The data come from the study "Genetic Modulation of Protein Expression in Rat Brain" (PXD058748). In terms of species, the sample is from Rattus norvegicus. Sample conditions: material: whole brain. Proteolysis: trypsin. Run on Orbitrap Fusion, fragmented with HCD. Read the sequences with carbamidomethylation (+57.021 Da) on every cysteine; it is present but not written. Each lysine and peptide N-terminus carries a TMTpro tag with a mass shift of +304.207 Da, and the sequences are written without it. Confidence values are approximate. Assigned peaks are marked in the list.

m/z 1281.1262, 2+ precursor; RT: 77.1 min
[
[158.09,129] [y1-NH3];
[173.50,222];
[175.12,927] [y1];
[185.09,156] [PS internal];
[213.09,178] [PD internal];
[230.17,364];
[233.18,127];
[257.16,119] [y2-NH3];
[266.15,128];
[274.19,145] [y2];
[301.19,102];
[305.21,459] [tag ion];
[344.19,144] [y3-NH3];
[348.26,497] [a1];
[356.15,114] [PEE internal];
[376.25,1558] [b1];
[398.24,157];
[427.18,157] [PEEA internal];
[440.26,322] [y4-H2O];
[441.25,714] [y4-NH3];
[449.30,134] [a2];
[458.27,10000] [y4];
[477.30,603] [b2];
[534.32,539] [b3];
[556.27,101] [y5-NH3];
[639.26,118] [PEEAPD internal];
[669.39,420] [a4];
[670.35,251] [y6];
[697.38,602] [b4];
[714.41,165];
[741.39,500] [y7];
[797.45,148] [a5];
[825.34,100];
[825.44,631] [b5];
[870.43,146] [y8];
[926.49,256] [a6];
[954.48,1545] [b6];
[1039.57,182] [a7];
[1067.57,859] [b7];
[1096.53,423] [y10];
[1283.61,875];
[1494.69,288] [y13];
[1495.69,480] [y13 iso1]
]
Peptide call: ATGYQELPDWPEEAPDPSVR
Conf.: very strong, 99%
Modifications: only the fixed ones
Formula: C108[13C]7H170N26[15N]2O38
Error: -1.1 ppm
Matched intensity: 91%
Cleavages seen: 14 of 19
Source protein: AP-3 complex subunit beta (Ap3b2, A0ABK0LE23)
Observed mass: 2560.238 Da